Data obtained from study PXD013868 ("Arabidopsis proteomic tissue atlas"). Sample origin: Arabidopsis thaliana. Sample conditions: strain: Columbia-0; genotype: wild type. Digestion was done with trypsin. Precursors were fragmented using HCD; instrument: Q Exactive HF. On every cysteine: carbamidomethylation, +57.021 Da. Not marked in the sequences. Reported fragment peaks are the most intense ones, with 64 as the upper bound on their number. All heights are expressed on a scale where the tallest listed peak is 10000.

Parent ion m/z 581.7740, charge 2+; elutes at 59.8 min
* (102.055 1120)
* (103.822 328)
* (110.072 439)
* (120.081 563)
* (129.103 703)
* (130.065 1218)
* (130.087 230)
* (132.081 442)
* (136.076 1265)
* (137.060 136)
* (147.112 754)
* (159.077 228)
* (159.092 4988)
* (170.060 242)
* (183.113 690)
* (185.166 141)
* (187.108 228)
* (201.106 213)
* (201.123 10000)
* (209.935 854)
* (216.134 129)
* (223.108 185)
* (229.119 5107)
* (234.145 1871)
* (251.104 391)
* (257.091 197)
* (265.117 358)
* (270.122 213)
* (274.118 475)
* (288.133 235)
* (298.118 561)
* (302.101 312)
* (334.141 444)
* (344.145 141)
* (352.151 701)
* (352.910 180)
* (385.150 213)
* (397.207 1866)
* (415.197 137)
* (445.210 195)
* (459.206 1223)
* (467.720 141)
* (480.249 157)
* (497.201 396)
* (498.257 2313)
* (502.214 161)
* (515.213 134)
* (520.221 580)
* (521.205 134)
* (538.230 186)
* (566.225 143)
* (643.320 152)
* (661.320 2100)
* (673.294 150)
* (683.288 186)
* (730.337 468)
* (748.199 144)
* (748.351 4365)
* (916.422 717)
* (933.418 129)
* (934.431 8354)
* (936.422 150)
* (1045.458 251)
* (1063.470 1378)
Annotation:
y1	147.112
y2	234.145
y3	397.207
y4	498.257
y5	661.320
y6	748.351
y7	934.431
y7^2+	467.720
y8	1063.470
b2	229.119
b3	415.197
y1-H2O	129.103
y1-NH3	130.087
y2-H2O	216.134
y4-H2O	480.249
y6-H2O	730.337
y7-H2O	916.422
y7-NH3^2+	459.206
y8-H2O	1045.458
a2	201.123
internal-SY-CO	223.108
internal-SY	251.104
internal-YT	265.117
internal-WS	274.118
internal-SYT-H2O	334.141
internal-SYT	352.151
internal-SYTY	515.213
internal-WSYT	538.230
internal-EWSY	566.225
imm E	102.055
imm Y	136.076
imm W	159.092
Top hit: VEWSYTYSK [very strong]
PTMs: none
Theoretical neutral mass: 1161.5342 Da
Share of listed intensity explained: 84%
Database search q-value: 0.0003
Order taken from the database: none